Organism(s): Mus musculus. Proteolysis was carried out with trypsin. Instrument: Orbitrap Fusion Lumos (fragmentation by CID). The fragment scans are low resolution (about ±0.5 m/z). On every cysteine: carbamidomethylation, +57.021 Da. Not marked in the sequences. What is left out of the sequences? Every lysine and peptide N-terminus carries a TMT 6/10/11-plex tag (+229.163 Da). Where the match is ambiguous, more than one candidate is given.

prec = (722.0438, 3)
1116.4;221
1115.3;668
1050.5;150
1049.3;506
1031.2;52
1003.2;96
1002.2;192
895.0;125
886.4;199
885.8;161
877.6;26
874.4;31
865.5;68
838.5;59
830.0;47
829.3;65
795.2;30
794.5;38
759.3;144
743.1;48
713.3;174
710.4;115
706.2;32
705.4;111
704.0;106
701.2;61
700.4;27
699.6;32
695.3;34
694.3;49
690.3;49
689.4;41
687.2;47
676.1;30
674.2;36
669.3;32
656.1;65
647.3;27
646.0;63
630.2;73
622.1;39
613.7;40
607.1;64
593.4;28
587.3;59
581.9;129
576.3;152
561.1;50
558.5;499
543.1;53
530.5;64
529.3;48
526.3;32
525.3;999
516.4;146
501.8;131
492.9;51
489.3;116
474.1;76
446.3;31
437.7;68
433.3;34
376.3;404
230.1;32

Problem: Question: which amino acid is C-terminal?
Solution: Lysine, symbol K.

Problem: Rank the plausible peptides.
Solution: ADLTEDQLPSCESLK
Est. probability: 99%
Alternatives: none

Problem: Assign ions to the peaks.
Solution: 376.3 y1 | 489.3 y2 | 501.8 b7²⁺ | 516.4 y7-H2O²⁺ | 525.3 y7²⁺ | 529.3 b3 | 558.5 b8²⁺ | 576.3 y3 | 581.9 y8²⁺ | 630.2 b4 | 646.0 y9²⁺ | 705.4 y4 | 706.2 y4+i | 759.3 b5 | 838.5 b13²⁺ | 865.5 y5 | 874.4 b6 | 885.8 b14-H2O²⁺ | 895.0 b14²⁺ | 1002.2 b7 | 1003.2 b7+i | 1049.3 y7 | 1050.5 y7+i | 1115.3 b8 | 1116.4 b8+i

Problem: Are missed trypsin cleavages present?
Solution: The peptide contains none.

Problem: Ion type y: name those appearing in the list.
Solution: y1, y2, y3, y4, y5, y7, y8 and y9.

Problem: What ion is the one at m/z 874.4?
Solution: The peak at m/z 874.4 is the ion b6, which here means the first 6 residues (ADLTED), charge 1+.